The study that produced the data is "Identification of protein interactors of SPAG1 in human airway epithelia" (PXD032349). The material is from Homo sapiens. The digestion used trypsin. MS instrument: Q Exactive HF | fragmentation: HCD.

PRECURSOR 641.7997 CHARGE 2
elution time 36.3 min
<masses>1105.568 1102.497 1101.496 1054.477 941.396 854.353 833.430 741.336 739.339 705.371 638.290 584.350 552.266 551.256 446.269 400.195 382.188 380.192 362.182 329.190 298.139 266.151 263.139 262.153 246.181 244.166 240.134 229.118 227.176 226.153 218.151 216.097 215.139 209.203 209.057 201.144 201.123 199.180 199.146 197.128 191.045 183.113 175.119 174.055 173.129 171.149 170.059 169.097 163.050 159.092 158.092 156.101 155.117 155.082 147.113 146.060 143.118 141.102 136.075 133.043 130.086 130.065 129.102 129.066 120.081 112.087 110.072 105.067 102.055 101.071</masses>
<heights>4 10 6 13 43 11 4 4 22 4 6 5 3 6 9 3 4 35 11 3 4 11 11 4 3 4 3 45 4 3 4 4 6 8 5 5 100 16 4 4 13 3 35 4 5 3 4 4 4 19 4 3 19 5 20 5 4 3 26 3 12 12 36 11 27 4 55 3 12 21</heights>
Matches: {"DIISDTSGD[+57.0215]FR": "60%", "something else": "40%"}
Annotation:
- 175.119: y1
- 551.256: y4
- 638.290: y5
- 739.339: y6
- 941.396: y8
- 1054.477: y9
- 229.118: b2
- 158.092: y1-NH3
- 201.123: a2
- 112.087: immonium R-NH3
- 120.081: immonium F